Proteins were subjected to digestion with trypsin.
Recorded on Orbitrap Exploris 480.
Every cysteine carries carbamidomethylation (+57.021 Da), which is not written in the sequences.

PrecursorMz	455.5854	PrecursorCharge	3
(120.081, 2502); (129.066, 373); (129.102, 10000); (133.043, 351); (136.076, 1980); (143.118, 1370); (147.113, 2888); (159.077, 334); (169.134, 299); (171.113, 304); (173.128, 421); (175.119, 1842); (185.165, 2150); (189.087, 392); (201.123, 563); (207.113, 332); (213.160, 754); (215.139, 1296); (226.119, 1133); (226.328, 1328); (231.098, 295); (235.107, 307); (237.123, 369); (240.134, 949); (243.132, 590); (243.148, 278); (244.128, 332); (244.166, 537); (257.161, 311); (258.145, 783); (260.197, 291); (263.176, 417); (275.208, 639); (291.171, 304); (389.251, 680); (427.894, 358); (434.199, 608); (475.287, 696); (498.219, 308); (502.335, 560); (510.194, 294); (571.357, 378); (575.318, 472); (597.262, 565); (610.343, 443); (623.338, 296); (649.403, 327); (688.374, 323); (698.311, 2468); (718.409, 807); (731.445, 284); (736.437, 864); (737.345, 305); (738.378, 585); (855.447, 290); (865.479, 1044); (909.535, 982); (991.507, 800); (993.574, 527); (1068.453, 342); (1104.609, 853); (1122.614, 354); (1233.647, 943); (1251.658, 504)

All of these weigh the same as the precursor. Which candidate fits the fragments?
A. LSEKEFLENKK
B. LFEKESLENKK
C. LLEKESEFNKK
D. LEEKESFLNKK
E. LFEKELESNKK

Final answer: D, LEEKESFLNKK.

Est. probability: 0.99
Assignments: Imm-F (120.081), y1-H2O (129.102), y1 (147.113), a2 (215.139), b2 (243.132), y2 (275.208), y3 (389.251), y4 (502.335), y5 (649.403), y6 (736.437), y7 (865.479), y8 (993.574), y9-H2O (1104.609), y9 (1122.614), y10-H2O (1233.647), y10 (1251.658)